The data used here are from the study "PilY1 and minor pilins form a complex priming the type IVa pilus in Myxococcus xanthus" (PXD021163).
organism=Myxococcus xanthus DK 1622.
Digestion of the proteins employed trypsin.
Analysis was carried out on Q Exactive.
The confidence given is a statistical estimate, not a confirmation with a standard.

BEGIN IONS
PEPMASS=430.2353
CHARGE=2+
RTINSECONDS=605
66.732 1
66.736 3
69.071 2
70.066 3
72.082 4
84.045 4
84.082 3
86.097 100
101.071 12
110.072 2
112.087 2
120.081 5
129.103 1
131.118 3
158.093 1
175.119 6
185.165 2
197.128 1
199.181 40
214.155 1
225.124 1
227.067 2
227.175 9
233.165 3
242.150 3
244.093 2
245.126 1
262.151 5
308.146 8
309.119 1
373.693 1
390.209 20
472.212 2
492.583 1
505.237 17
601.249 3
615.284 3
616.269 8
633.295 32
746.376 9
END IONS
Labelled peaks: 84.045 (Imm-Q-NH3); 86.097 (Imm-L/I); 101.071 (Imm-Q); 112.087 (Imm-R-NH3); 158.093 (y1-NH3); 175.119 (y1); 199.181 (a2); 214.155 (int(LQ-CO)); 227.175 (b2); 242.150 (int(LQ)); 244.093 (int(QD)); 245.126 (y2-NH3); 262.151 (y2); 308.146 (y6-H2O++); 373.693 (y7++); 390.209 (y4); 505.237 (y5); 615.284 (y6-H2O); 616.269 (y6-NH3); 633.295 (y6); 746.376 (y7)
Peptide matches:
#1 ILQDGASR (99%)
Elemental formula: C35H62N12O13; Monoisotopic mass: 858.4559 Da; Precursor mass error: +0.1 ppm; Bonds covered: 6 of 7; Protein match: Tryptophan--tRNA ligase (trpS, Q1D5P9); Residues whose order the peaks leave open: G5-A6